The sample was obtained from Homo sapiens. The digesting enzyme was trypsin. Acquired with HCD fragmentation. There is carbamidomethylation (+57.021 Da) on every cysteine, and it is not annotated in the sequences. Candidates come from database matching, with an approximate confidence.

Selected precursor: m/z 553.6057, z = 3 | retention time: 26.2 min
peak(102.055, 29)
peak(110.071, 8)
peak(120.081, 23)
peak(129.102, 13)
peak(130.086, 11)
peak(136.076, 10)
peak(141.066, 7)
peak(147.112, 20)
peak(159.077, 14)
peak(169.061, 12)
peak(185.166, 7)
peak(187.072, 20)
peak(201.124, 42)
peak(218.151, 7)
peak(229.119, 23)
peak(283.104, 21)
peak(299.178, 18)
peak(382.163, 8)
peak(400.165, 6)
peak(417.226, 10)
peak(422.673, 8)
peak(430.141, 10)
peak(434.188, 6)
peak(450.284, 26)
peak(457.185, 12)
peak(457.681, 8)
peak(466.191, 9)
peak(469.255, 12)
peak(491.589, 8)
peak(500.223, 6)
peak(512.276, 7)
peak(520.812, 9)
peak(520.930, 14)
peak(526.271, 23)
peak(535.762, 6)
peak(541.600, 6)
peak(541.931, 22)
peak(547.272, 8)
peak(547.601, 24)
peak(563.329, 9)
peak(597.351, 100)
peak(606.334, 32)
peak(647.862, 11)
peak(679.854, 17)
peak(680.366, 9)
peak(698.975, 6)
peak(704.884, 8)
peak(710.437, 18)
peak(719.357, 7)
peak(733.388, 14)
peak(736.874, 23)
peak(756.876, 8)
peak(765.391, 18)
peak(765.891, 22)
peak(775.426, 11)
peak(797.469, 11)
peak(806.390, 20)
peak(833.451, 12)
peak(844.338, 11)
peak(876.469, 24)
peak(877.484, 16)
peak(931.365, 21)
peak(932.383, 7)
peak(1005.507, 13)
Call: EGNM(+15.99)SRGNSLFFRK (very strong)
Monoisotopic mass: 1657.7995 Da
Error: -2.5 ppm
Explained intensity: 61%
Bond coverage: 9 of 13
Measured neutral mass: 1657.795 Da
Stretches of unproven order: S5-N8, F12-R13
Labelled peaks: 597.351 [y4], 201.124 [internal SL], 606.334 [y10^2+], 102.055 [a1], 450.284 [y3], 547.601 [p-18^3+], 120.081 [Imm-F], 736.874 [y12^2+], 765.891 [y13^2+ M+1], 931.365 [b9-18], 283.104 [b3-18], 147.112 [y1], 187.072 [b2], 299.178 [y4^2+], 765.391 [y13^2+], 710.437 [y5], 679.854 [y11^2+], 159.077 [a2], 733.388 [y13-64^2+], 129.102 [y1-18], 169.061 [b2-18], 130.086 [y1-17], 797.469 [y6], 844.338 [b8-18], 430.141 [b4-18], 466.191 [b9-18^2+], 491.589 [y12^3+], 756.876 [y13-17^2+], 422.673 [b8-18^2+]